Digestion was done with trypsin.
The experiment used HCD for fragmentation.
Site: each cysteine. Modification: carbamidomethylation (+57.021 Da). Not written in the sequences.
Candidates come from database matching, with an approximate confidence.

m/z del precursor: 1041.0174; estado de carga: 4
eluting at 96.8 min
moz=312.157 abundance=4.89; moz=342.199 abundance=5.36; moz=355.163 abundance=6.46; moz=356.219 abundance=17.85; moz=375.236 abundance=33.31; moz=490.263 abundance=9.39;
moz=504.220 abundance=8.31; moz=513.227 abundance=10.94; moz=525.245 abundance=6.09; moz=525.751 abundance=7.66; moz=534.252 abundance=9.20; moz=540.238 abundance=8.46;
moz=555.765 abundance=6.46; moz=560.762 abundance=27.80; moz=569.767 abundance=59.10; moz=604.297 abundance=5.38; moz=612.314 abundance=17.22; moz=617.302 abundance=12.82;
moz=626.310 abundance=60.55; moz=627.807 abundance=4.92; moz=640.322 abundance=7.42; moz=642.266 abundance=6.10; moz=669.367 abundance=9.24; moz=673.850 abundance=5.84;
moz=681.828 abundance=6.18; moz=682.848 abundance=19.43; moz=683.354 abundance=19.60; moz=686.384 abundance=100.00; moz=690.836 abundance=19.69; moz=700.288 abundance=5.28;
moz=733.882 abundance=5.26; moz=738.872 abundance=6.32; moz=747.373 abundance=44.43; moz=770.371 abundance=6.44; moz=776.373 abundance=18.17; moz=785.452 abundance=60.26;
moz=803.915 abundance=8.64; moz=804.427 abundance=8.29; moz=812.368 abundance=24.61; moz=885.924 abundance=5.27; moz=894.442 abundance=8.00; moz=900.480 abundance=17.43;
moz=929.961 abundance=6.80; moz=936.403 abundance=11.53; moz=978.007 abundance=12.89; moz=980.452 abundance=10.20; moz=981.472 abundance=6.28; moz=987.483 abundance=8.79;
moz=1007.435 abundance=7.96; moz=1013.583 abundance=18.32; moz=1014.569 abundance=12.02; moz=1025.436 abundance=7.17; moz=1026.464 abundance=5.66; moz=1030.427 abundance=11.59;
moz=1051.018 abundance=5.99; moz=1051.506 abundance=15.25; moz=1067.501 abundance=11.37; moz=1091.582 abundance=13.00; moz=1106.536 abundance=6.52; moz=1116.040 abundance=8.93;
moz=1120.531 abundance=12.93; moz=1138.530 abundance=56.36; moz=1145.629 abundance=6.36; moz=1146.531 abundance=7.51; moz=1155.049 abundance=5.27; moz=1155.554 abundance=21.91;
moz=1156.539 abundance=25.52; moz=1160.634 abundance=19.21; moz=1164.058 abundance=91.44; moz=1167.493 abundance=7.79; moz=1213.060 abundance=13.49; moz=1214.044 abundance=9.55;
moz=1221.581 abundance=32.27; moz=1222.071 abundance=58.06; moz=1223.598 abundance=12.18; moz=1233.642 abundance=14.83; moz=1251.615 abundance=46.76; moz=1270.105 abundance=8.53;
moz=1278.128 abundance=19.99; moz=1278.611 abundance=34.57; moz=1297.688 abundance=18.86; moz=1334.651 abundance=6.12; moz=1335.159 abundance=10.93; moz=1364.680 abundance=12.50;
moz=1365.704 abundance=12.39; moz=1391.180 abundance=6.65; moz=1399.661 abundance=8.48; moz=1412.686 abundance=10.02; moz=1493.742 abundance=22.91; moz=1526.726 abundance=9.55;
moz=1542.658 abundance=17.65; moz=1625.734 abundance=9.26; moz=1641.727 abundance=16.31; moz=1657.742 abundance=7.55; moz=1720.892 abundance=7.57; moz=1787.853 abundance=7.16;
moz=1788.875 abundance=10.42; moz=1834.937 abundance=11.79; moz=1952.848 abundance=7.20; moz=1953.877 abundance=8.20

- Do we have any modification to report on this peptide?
  Negative.

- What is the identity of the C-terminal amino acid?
  The residue is arginine (R).

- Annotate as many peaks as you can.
  375.236: y3; 490.263: y4; 686.384: y6; 785.452: y7; 900.480: y8; 1160.634: y10; 1297.688: y11; 894.442: y15^2; 929.961: y16^2; 1051.018: y18^2; 1164.058: y20^2; 776.373: y20^3; 1221.581: y21^2; 1278.128: y22^2; 1334.651: y23^2; 640.322: b7; 812.368: b9; 980.452: b11; 1067.501: b12; 534.252: b12^2; 1138.530: b13; 569.767: b13^2; 1251.615: b14; 626.310: b14^2; 682.848: b15^2; 1493.742: b16; 747.373: b16^2; 803.915: b17^2; 1834.937: b19; 885.924: y15-17^2; 1106.536: y19-18^2; 1155.049: y20-18^2; 1213.060: y21-17^2; 525.245: b12-18^2; 1120.531: b13-18; 560.762: b13-18^2; 617.302: b14-18^2; 673.850: b15-18^2; 312.157: internal DVP; 355.163: internal PEQ; 356.219: internal LLE; 525.751: b12-18^2 iso1; 683.354: b15^2 iso1; 1335.159: y23^2 iso1

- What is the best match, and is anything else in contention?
  IGGAGFHGDPASALLELLDPEQNANFNDHFLDVPVDLSR
Chance of being right: 99%
Not ruled out: none in contention

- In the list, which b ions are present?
  b7, b9, b11, b12, b13, b14, b15, b16, b17 and b19.

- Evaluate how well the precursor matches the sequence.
  Taking 1041.0133 as the calculated m/z, the error equals +4.0 ppm.